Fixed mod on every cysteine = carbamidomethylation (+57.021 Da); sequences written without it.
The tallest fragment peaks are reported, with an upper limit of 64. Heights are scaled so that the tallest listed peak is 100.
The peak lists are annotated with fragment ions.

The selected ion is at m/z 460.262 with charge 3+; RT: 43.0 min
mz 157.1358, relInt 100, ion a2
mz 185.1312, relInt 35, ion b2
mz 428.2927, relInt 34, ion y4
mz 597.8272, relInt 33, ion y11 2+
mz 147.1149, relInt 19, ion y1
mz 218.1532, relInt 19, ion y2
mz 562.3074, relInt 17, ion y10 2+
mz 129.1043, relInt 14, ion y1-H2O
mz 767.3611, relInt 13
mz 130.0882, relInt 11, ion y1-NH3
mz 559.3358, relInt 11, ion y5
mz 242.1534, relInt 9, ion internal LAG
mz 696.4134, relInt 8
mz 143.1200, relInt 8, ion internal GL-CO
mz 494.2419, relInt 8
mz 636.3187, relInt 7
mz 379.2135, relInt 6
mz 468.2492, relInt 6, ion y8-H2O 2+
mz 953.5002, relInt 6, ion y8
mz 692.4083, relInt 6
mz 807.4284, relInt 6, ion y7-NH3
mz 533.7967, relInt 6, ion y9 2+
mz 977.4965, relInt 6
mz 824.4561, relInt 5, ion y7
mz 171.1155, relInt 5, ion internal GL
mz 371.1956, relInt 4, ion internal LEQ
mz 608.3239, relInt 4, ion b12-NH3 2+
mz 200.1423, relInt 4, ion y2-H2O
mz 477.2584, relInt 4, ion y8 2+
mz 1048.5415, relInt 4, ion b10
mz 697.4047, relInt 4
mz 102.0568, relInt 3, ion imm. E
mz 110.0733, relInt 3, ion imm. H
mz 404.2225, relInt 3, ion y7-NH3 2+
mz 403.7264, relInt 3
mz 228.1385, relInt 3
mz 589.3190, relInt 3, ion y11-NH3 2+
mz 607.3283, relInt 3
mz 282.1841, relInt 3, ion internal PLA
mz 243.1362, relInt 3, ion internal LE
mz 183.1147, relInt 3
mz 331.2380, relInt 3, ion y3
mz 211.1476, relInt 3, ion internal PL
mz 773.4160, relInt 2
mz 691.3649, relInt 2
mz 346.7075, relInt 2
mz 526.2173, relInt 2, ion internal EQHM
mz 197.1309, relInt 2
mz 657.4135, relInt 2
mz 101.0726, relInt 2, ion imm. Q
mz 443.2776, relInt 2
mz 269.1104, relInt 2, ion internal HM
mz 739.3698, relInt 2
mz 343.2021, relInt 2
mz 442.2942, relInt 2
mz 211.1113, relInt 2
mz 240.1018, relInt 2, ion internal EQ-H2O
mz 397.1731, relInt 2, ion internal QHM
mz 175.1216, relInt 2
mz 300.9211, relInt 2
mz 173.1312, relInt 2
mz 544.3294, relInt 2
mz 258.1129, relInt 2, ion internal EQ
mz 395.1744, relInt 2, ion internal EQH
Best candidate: ALAGLEQHMPLAK
Confidence: 0.99
Modifications: none; Calculated monoisotopic mass: 1377.7439 Da; Explained intensity: 80%; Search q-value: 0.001

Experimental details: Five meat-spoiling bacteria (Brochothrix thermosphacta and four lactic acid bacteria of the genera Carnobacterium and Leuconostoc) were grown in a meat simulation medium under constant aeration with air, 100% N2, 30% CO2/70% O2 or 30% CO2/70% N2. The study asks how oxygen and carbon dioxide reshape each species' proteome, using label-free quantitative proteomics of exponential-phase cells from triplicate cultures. Conditions of this sample: material: bacterial cells; medium: meat simulation medium; time: exponential growth phase. The protein sample was treated with trypsin for digestion. The peptide ions were fragmented by HCD; the mass spectrometer was Q Exactive HF-X.